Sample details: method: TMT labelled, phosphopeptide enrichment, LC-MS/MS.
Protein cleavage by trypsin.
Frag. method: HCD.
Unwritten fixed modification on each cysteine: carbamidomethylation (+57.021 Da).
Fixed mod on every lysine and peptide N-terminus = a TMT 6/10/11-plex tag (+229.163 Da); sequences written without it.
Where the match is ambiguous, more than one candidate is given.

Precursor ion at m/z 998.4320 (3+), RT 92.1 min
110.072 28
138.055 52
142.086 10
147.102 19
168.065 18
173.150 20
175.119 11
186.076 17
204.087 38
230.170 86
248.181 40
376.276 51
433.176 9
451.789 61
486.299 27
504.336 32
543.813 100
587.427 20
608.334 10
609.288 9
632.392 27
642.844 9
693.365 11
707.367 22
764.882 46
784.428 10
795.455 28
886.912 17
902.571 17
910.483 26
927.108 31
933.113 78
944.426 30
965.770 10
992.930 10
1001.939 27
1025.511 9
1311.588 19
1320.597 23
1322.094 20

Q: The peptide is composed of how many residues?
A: Residue count: 18.

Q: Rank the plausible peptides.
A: KSLDS[Phospho]DES[Phospho]EDEDDDYQQK
Match probability: 0.99

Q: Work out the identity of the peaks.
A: tag ion (230.170) | y1+ (376.276) | b4++ (451.789) | b5-H3PO4++ (486.299) | y2+ (504.336) | b6-H3PO4++ (543.813) | b1+ (587.427) | b7-H3PO4++ (608.334) | y3+ (632.392) | y4+ (795.455) | b4+ (902.571) | y5+ (910.483) | precursor-H3PO4+++ (965.770) | y6+ (1025.511)

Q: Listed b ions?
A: b1 and b4.